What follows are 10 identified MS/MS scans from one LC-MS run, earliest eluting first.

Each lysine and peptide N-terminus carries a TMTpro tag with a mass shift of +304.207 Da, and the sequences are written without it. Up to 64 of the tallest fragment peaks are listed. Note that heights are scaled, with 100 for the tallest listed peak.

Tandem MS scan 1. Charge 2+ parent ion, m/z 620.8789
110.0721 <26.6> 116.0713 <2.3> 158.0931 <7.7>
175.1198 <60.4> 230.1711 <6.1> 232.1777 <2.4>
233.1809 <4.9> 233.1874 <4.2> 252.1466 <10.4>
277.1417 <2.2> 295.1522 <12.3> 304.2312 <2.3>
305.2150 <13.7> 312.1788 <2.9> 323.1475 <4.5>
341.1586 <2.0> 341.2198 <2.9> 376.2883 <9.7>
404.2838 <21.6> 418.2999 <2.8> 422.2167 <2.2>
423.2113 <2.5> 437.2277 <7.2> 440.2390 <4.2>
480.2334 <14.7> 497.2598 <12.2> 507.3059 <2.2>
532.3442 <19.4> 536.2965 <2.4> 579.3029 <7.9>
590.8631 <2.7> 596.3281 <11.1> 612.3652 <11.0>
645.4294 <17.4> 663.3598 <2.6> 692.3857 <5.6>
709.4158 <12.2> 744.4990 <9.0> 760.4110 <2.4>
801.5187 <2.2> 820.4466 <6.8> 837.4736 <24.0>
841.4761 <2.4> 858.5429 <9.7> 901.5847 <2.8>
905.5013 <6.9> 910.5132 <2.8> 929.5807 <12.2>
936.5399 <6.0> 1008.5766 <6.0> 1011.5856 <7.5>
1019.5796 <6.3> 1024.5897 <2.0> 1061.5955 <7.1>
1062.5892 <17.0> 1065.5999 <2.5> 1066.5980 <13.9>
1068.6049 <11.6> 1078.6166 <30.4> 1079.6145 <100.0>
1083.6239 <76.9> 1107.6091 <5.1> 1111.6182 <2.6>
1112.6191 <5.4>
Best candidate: VQLVGGAHR [high, 99%]
Mass error: +4.8 ppm; Explained intensity: 48%; Organism: Mus musculus; Order not shown by the fragments: none
Fragment assignments: 110.0721 = imm(H) | 158.0931 = y(1)-NH3 | 175.1198 = y(1) | 295.1522 = y(2)-NH3 | 305.2150 = cleaved tag | 312.1788 = y(2) | 323.1475 = internal GGAH | 341.2198 = internal QLV | 376.2883 = a(1) | 404.2838 = b(1) | 423.2113 = y(4)-NH3 | 440.2390 = y(4) | 480.2334 = y(5)-NH3 | 497.2598 = y(5) | 532.3442 = b(2) | 579.3029 = y(6)-NH3 | 596.3281 = y(6) | 612.3652 = precursor-NH3^2 | 645.4294 = b(3) | 692.3857 = y(7)-NH3 | 709.4158 = y(7) | 744.4990 = b(4) | 801.5187 = b(5) | 820.4466 = y(8)-NH3 | 837.4736 = y(8) | 858.5429 = b(6) | 901.5847 = a(7) | 929.5807 = b(7)

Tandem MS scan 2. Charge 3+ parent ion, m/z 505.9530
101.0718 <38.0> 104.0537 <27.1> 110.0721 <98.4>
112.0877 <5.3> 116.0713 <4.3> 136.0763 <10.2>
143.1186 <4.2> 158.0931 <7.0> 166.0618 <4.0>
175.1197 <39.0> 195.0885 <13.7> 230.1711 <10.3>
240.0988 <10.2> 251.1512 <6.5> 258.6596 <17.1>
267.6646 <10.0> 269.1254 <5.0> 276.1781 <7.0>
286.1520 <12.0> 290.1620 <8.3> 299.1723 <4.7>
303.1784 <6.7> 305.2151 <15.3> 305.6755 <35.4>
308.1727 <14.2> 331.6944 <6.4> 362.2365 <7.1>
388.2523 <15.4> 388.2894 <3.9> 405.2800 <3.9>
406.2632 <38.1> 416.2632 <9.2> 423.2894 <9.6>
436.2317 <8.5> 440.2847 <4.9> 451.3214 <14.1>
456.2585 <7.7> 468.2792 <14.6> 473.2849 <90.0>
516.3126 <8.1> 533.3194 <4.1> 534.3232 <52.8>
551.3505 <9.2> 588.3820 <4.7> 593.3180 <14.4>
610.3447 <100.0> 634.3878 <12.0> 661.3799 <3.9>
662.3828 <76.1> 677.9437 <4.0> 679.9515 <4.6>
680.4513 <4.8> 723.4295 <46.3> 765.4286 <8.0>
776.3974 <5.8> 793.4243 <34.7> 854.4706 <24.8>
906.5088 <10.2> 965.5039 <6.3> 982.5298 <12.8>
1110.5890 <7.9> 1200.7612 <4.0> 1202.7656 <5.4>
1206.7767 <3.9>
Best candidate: TQQMLHGLQR [high, 99%]
Mass error: +3.9 ppm; Explained intensity: 80%; Organism: Mus musculus; Order not shown by the fragments: none
Fragment assignments: 101.0718 = imm(Q) | 104.0537 = imm(M) | 110.0721 = imm(H) | 112.0877 = imm(R-NH3) | 158.0931 = y(1)-NH3 | 175.1197 = y(1) | 195.0885 = internal HG | 251.1512 = internal LH | 286.1520 = y(2)-NH3 | 299.1723 = internal GLQ | 303.1784 = y(2) | 305.2151 = cleaved tag | 305.6755 = y(5)^2 | 308.1727 = internal LHG | 406.2632 = b(1) | 416.2632 = y(3) | 436.2317 = internal HGLQ | 456.2585 = y(4)-NH3 | 473.2849 = y(4) | 516.3126 = b(2)-H2O | 534.3232 = b(2) | 593.3180 = y(5)-NH3 | 610.3447 = y(5) | 634.3878 = a(3) | 662.3828 = b(3) | 723.4295 = y(6) | 765.4286 = a(4) | 776.3974 = b(4)-NH3 | 793.4243 = b(4) | 854.4706 = y(7) | 906.5088 = b(5) | 965.5039 = y(8)-NH3 | 982.5298 = y(8) | 1110.5890 = y(9)

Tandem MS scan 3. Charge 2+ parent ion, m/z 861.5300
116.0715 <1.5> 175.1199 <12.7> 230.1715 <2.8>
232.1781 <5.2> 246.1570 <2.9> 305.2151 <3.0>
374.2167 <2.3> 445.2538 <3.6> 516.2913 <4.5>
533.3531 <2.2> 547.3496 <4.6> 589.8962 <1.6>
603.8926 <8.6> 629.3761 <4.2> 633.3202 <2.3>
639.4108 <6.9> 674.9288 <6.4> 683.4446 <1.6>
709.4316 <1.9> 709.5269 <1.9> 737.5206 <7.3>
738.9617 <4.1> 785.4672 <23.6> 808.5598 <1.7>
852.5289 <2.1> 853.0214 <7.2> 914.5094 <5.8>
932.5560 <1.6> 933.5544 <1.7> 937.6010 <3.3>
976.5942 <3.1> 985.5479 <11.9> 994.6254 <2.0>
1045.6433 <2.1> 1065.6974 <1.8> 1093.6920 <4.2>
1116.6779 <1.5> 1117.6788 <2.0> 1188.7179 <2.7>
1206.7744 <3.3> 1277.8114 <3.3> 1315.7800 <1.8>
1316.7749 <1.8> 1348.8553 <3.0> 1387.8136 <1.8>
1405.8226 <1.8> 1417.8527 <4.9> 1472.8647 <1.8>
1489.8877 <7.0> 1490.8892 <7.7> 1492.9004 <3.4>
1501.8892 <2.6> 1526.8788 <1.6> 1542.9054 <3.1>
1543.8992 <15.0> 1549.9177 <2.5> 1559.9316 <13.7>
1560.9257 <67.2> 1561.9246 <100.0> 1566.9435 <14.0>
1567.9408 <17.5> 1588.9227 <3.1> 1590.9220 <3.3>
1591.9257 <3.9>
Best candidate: KAEGVLAAQAR [fairly high, 90%]
Mass error: +0.6 ppm; Explained intensity: 32%; Organism: Mus musculus; Order not shown by the fragments: none
Fragment assignments: 175.1199 = y(1) | 246.1570 = y(2) | 305.2151 = cleaved tag | 374.2167 = y(3) | 445.2538 = y(4) | 516.2913 = y(5) | 547.3496 = b(5)^2 | 603.8926 = b(6)^2 | 629.3761 = y(6) | 639.4108 = b(7)^2 | 674.9288 = b(8)^2 | 709.5269 = a(1) | 737.5206 = b(1) | 738.9617 = b(9)^2 | 785.4672 = y(8) | 808.5598 = b(2) | 852.5289 = precursor-H2O^2 | 853.0214 = precursor-NH3^2 | 914.5094 = y(9) | 937.6010 = b(3) | 985.5479 = y(10) | 994.6254 = b(4) | 1065.6974 = a(5) | 1093.6920 = b(5) | 1206.7744 = b(6) | 1277.8114 = b(7) | 1348.8553 = b(8)

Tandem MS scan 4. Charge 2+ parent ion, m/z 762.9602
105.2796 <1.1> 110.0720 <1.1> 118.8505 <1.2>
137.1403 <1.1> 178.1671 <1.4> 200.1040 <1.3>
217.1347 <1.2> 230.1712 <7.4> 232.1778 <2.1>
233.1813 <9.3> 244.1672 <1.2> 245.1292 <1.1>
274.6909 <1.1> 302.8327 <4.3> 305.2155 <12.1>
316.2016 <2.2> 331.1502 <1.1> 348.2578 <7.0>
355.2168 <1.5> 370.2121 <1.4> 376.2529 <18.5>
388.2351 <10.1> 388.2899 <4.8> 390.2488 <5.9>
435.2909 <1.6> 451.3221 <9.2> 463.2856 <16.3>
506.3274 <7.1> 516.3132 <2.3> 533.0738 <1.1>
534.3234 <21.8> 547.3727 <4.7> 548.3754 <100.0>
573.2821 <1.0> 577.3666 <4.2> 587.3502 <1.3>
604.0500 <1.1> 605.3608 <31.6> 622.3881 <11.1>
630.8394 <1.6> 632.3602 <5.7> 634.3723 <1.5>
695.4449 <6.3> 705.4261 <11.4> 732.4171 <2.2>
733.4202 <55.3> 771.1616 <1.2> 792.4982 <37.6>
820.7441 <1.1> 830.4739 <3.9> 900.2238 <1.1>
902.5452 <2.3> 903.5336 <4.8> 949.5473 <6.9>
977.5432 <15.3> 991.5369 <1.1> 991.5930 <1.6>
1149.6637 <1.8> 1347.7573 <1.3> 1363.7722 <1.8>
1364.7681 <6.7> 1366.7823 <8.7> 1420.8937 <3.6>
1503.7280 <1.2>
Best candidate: ASAAQPFPK [high, 99%]
Mass error: +6.6 ppm; Explained intensity: 78%; Organism: Mus musculus; Order not shown by the fragments: none
Fragment assignments: 200.1040 = internal AQ | 217.1347 = internal PF-CO | 245.1292 = internal PF | 305.2155 = cleaved tag | 348.2578 = a(1) | 376.2529 = b(1) | 388.2351 = y(4)-NH3^2 | 435.2909 = a(2) | 451.3221 = y(1) | 463.2856 = b(2) | 506.3274 = a(3) | 516.3132 = b(3)-H2O | 534.3234 = b(3) | 548.3754 = y(2) | 577.3666 = a(4) | 587.3502 = b(4)-H2O | 605.3608 = b(4) | 695.4449 = y(3) | 705.4261 = a(5) | 733.4202 = b(5) | 792.4982 = y(4) | 830.4739 = b(6) | 903.5336 = y(5)-NH3 | 949.5473 = a(7) | 977.5432 = b(7) | 991.5930 = y(6) | 1149.6637 = y(8)

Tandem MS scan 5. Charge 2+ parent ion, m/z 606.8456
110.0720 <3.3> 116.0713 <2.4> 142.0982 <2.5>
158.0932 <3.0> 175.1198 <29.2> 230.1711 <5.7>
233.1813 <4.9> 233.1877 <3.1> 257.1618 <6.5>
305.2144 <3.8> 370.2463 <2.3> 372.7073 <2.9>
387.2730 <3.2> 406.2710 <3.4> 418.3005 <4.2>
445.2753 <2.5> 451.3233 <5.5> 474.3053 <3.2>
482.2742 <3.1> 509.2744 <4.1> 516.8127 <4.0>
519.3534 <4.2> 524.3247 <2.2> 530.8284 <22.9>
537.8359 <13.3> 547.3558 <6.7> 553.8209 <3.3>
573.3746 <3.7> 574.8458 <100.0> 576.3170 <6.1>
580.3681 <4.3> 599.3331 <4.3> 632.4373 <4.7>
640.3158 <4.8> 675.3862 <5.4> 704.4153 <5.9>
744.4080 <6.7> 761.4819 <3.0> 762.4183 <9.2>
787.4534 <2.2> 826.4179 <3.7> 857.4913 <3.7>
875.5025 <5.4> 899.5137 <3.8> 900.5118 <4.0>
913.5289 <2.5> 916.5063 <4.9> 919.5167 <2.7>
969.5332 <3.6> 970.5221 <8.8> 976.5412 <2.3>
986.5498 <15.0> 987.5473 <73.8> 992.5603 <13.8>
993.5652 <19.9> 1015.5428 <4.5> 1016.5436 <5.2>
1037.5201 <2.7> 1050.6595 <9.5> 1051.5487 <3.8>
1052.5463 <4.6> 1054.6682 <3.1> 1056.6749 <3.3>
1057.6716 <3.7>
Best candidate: GM[Oxidation]MVSLVR [fairly high, 90%]
Mass error: +6.2 ppm; Explained intensity: 39%; Organism: Mus musculus; Order not shown by the fragments: G1-M2, L6-V7
Fragment assignments: 158.0932 = y(1)-NH3 | 175.1198 = y(1) | 257.1618 = y(2)-NH3 | 305.2144 = cleaved tag | 370.2463 = y(3)-NH3 | 387.2730 = y(3) | 445.2753 = b(2)-CH4SO | 474.3053 = y(4) | 509.2744 = b(2) | 573.3746 = y(5) | 574.8458 = precursor-CH4SO^2 | 576.3170 = b(3)-CH4SO | 640.3158 = b(3) | 675.3862 = b(4)-CH4SO | 704.4153 = y(6) | 762.4183 = b(5)-CH4SO | 787.4534 = y(7)-CH4SO | 826.4179 = b(5) | 875.5025 = b(6)-CH4SO

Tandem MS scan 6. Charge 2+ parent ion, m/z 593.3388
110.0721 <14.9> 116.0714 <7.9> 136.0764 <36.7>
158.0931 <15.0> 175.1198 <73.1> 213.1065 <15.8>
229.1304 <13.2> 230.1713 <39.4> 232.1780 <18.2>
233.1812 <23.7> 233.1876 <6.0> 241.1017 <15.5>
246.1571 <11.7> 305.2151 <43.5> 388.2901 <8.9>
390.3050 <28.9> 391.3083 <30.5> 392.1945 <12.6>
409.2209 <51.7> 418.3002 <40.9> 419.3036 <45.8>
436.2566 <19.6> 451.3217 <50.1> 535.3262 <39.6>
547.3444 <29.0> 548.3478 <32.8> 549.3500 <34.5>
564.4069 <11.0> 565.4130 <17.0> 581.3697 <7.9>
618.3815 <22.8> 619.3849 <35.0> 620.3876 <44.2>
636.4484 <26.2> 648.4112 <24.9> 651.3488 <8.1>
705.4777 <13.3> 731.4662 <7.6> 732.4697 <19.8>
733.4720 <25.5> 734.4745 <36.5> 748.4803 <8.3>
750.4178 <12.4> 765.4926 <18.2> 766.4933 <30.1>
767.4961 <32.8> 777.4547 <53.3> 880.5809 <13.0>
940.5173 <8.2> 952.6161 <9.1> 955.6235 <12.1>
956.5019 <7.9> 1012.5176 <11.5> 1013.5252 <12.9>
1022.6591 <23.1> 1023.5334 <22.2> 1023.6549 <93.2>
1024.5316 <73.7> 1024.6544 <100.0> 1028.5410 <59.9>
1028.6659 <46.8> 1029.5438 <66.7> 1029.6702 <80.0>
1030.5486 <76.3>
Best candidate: MVLEYAR [high, 99%]
Mass error: +6.9 ppm; Explained intensity: 22%; Organism: Mus musculus; Order not shown by the fragments: none
Fragment assignments: 136.0764 = imm(Y) | 158.0931 = y(1)-NH3 | 175.1198 = y(1) | 229.1304 = y(2)-NH3 | 246.1571 = y(2) | 305.2151 = cleaved tag | 392.1945 = y(3)-NH3 | 409.2209 = y(3) | 436.2566 = b(1) | 535.3262 = b(2) | 648.4112 = b(3) | 651.3488 = y(5) | 750.4178 = y(6) | 777.4547 = b(4) | 940.5173 = b(5)

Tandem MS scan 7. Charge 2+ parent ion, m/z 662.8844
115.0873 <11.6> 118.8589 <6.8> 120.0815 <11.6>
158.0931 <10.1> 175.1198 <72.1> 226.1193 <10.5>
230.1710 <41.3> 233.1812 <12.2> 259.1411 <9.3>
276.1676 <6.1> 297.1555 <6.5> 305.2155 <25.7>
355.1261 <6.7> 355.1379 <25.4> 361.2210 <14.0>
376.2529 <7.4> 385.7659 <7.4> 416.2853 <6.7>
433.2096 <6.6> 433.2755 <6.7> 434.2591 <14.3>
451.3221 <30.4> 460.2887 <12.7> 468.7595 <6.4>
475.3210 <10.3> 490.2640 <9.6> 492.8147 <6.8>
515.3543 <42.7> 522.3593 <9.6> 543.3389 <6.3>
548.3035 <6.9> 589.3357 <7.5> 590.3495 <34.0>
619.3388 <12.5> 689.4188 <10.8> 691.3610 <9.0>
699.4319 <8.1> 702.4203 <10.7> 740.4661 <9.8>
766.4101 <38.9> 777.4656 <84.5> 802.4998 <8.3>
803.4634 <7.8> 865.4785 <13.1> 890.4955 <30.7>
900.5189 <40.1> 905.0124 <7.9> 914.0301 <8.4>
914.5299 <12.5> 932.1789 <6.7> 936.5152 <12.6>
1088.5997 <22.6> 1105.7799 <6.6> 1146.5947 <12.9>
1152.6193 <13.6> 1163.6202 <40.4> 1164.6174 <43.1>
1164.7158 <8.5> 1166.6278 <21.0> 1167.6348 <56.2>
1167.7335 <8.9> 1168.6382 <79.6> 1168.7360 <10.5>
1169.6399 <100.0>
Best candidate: QDAFVALTR [high, 99%]
Mass error: +5.4 ppm; Explained intensity: 26%; Organism: Mus musculus; Order not shown by the fragments: none
Fragment assignments: 120.0815 = imm(F) | 158.0931 = y(1)-NH3 | 175.1198 = y(1) | 259.1411 = y(2)-NH3 | 276.1676 = y(2) | 305.2155 = cleaved tag | 433.2096 = internal DAFV | 433.2755 = b(1) | 460.2887 = y(4) | 548.3035 = b(2) | 619.3388 = b(3) | 766.4101 = b(4) | 777.4656 = y(7) | 865.4785 = b(5) | 936.5152 = b(6)

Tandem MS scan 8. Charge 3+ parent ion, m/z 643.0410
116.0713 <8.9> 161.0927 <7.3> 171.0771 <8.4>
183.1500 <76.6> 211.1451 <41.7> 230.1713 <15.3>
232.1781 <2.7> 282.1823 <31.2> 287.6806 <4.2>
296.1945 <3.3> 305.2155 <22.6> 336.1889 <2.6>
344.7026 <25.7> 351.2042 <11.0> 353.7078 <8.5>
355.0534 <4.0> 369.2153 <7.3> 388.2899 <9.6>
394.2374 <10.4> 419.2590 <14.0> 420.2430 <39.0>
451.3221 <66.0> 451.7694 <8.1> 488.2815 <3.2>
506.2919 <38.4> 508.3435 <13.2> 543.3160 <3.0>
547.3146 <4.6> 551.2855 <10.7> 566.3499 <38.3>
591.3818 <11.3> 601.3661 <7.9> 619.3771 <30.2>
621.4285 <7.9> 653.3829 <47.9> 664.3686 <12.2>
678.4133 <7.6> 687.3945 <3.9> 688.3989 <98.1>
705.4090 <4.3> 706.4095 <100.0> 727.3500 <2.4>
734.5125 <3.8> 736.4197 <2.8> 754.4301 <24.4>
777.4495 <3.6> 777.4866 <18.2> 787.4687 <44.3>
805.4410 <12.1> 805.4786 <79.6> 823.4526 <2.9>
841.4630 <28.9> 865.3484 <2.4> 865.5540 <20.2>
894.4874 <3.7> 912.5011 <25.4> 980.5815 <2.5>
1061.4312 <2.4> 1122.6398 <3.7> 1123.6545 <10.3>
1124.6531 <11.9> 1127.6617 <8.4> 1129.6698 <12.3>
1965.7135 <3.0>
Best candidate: NSISVPIASTSDK [high, 99%]
Mass error: +4.8 ppm; Explained intensity: 73%; Organism: Mus musculus; Order not shown by the fragments: P6-I7
Fragment assignments: 183.1500 = internal PI-CO | 211.1451 = internal PI | 282.1823 = internal PIA | 305.2155 = cleaved tag | 369.2153 = internal PIAS | 419.2590 = b(1) | 451.3221 = y(1) | 488.2815 = b(2)-H2O | 506.2919 = b(2) | 566.3499 = y(2) | 591.3818 = a(3) | 601.3661 = b(3)-H2O | 619.3771 = b(3) | 653.3829 = y(3) | 678.4133 = a(4) | 688.3989 = b(4)-H2O | 706.4095 = b(4) | 736.4197 = y(4)-H2O | 754.4301 = y(4) | 777.4866 = a(5) | 787.4687 = b(5)-H2O | 805.4786 = b(5) | 823.4526 = y(5)-H2O | 841.4630 = y(5) | 894.4874 = y(6)-H2O | 912.5011 = y(6) | 1122.6398 = y(8)

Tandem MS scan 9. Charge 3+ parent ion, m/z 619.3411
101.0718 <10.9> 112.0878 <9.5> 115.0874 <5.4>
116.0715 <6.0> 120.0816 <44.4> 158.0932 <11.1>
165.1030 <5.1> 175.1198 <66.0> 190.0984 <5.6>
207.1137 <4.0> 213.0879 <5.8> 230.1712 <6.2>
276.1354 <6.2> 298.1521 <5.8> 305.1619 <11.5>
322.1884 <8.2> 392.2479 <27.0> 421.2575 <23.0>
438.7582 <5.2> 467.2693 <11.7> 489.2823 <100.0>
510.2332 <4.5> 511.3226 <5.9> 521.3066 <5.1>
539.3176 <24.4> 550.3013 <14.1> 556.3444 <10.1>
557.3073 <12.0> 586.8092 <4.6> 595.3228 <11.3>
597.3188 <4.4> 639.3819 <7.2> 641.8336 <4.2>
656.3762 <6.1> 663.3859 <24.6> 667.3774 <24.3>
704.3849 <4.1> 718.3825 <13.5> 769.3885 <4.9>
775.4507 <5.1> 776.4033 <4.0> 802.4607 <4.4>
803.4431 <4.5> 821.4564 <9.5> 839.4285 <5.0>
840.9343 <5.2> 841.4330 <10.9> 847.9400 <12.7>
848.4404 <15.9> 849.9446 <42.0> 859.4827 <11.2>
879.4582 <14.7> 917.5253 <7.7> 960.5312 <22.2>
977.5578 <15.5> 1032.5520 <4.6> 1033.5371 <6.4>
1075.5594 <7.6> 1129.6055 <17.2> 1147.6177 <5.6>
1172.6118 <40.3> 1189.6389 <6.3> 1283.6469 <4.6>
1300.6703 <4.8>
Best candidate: SFQPDTGRIEVFR [high, 99%]
Mass error: +5.5 ppm; Explained intensity: 70%; Order not shown by the fragments: P4-D5, G7-R8
Fragment assignments: 101.0718 = imm(Q) | 112.0878 = imm(R-NH3) | 120.0816 = imm(F) | 158.0932 = y(1)-NH3 | 175.1198 = y(1) | 213.0879 = internal PD | 276.1354 = internal FQ | 305.1619 = y(2)-NH3 | 322.1884 = y(2) | 392.2479 = b(1) | 421.2575 = y(3) | 438.7582 = y(7)^2 | 489.2823 = y(8)^2 | 511.3226 = a(2) | 521.3066 = b(2)-H2O | 539.3176 = b(2) | 550.3013 = y(4) | 586.8092 = y(10)-NH3^2 | 595.3228 = y(10)^2 | 597.3188 = b(8)^2 | 639.3819 = a(3) | 663.3859 = y(5) | 667.3774 = b(3) | 718.3825 = b(10)^2 | 802.4607 = y(6)-NH3 | 859.4827 = y(7)-NH3 | 879.4582 = b(5) | 960.5312 = y(8)-NH3 | 977.5578 = y(8) | 1075.5594 = y(9)-NH3 | 1172.6118 = y(10)-NH3 | 1189.6389 = y(10) | 1300.6703 = y(11)-NH3

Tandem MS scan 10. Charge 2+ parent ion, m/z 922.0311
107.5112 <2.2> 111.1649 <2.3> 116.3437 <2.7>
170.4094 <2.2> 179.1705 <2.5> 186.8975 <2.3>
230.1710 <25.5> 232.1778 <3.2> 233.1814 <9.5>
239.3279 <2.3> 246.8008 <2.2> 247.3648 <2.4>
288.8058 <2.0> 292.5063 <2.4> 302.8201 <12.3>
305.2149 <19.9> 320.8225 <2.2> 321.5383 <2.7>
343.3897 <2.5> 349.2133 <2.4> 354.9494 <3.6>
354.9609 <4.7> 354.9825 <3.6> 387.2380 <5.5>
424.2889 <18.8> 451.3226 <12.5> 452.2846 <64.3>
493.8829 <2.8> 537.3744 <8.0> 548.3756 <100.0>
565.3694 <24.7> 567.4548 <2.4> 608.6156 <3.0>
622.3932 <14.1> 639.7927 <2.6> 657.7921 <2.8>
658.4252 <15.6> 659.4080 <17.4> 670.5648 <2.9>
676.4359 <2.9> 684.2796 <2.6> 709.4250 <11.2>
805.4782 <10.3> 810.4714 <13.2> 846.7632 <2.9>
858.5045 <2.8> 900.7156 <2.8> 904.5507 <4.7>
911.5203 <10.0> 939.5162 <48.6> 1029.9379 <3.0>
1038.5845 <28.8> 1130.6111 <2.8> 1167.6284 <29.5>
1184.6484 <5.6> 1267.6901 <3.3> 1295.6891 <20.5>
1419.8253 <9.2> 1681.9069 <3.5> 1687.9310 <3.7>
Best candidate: FLGSTEVEQPK [high, 99%]
Mass error: +5.0 ppm; Explained intensity: 75%; Organism: Mus musculus; Order not shown by the fragments: none
Fragment assignments: 305.2149 = cleaved tag | 424.2889 = a(1) | 451.3226 = y(1) | 452.2846 = b(1) | 537.3744 = a(2) | 548.3756 = y(2) | 565.3694 = b(2) | 622.3932 = b(3) | 658.4252 = y(3)-H2O | 659.4080 = y(3)-NH3 | 676.4359 = y(3) | 709.4250 = b(4) | 805.4782 = y(4) | 810.4714 = b(5) | 904.5507 = y(5) | 911.5203 = a(6) | 939.5162 = b(6) | 1038.5845 = b(7) | 1167.6284 = b(8) | 1267.6901 = a(9) | 1295.6891 = b(9)

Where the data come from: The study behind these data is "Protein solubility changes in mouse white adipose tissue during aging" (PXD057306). Sample: Mus musculus. Experimental condition: run type: fraction series; material: white adipose tissue; fraction: basic pH reverse phase fraction 34. The proteins underwent trypsin digestion. Mass spectrometer: Q Exactive HF. Fragmentation method: HCD.